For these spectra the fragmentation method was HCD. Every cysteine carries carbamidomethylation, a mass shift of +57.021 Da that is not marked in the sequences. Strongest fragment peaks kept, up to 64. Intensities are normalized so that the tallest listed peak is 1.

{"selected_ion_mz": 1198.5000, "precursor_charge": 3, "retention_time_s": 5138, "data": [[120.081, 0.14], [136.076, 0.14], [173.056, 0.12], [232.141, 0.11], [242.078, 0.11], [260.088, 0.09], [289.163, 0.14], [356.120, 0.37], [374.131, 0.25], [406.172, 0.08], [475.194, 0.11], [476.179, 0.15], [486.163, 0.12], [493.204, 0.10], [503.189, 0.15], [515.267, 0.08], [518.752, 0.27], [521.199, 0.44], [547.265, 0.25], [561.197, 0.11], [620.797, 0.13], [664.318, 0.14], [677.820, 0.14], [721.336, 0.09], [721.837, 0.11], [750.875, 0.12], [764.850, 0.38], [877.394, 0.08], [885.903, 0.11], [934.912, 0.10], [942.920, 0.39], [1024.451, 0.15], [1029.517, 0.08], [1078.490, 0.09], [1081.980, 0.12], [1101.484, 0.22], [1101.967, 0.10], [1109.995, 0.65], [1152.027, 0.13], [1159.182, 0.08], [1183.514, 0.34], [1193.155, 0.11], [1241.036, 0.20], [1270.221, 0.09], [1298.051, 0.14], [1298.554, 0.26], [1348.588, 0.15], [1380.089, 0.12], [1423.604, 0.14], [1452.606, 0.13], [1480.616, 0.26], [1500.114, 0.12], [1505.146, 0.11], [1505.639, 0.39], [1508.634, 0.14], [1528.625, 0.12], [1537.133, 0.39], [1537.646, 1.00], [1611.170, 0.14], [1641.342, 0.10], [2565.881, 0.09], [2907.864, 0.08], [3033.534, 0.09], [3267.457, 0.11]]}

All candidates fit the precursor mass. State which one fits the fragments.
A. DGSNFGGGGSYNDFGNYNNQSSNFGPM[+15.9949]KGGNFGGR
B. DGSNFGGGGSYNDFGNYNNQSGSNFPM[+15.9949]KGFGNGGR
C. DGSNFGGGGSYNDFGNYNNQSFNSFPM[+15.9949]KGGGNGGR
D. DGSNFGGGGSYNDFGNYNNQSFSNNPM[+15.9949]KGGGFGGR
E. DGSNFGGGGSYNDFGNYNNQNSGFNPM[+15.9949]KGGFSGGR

The answer is A, DGSNFGGGGSYNDFGNYNNQSSNFGPM[+15.9949]KGGNFGGR. Number of matched b and y ions: 22 for A, 19 for B, 18 for C, 18 for D and 17 for E.

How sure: 99%
Assignments:
120.08: imm. F
136.08: imm. Y
173.06: b2
232.14: y2
242.08: b3-H2O
260.09: b3
289.16: y3
356.12: b4-H2O
374.13: b4
406.17: int(GSNF)
493.20: a5
503.19: b5-H2O
515.27: y11-CH4SO++
518.75: y10++
521.20: b5
547.27: y11++
561.20: b6-NH3
620.80: y12++
664.32: y7
677.82: y13++
721.34: y14++
721.84: y14++ iso1
764.85: y15++
877.39: y17-NH3++
885.90: y17++
942.92: y18++
1024.45: y19++
1029.52: y11-CH4SO
1101.48: y21-NH3++
1110.00: y21++
1183.51: y22++
1241.04: y23++
1298.05: y24++
1298.55: y24++ iso1
1500.11: y29-NH3++
1505.15: y30-CH4SO++
1505.64: y30-CH4SO++ iso1
1508.63: y29++
1528.63: y30-NH3++
1537.13: y30++
1537.65: y30++ iso1